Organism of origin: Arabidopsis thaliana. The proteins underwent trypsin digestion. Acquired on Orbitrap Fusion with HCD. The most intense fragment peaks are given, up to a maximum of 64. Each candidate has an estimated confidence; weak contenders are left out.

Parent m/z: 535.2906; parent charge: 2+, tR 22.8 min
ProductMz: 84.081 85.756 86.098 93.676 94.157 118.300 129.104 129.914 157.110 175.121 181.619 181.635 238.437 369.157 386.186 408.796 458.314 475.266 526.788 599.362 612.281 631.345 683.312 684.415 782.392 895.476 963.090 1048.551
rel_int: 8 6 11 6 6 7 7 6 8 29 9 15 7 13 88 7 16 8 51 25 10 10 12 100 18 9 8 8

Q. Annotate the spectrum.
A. {"y1 +R": 175.121, "y4 +AVI": 458.314, "y6 +PE": 684.415, "b3 +RND": 386.186, "b5 +PE": 612.281, "b6 +A": 683.312, "b7 +V": 782.392, "b8 +I": 895.476, "y1-H2O": 157.110, "b3-NH3": 369.157, "parent-NH3++": 526.788, "imm. L/I": 86.098}

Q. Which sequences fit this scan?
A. RNDPEAVIR (confidence 99%)

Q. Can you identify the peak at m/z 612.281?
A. The m/z 612.281 peak is b5, meaning the first 5 residues (RNDPE), charge 1+.

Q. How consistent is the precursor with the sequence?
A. We calculate m/z 535.2911, so the error is -0.9 ppm.

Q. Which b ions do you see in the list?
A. b3, b5, b6, b7 and b8.

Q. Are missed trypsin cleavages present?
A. Yes, 1; the enzyme did not cut after R1.